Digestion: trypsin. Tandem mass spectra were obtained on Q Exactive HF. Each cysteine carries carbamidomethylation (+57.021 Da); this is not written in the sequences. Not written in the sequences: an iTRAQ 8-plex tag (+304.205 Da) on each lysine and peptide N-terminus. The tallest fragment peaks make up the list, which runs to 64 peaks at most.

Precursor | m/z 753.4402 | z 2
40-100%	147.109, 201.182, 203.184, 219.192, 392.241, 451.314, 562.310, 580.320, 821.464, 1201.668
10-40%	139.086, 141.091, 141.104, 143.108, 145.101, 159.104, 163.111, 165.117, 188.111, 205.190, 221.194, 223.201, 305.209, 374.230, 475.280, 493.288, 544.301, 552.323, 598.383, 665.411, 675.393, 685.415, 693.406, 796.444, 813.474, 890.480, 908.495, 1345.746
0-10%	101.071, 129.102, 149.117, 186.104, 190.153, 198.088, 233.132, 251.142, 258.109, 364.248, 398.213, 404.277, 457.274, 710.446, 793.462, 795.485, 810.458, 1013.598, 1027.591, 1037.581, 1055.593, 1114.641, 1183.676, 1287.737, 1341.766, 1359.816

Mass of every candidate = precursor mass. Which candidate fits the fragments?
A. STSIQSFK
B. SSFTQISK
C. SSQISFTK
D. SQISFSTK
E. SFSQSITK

STSIQSFK, choice A. Count the b and y ions that match: 12 for A, 4 for B, 4 for C, 3 for D and 3 for E.

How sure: very high
Identified fragments:
451.314 → y1 +K
598.383 → y2 +F
685.415 → y3 +S
813.474 → y4 +Q
1013.598 → y6 +SI
1114.641 → y7 +T
392.241 → b1 +S
493.288 → b2 +T
580.320 → b3 +S
693.406 → b4 +I
821.464 → b5 +Q
908.495 → b6 +S
796.444 → y4-17
475.280 → b2-18
562.310 → b3-18
675.393 → b4-18
890.480 → b6-18
364.248 → a1
552.323 → a3
665.411 → a4
101.071 → imm(Q)
305.209 → intact tag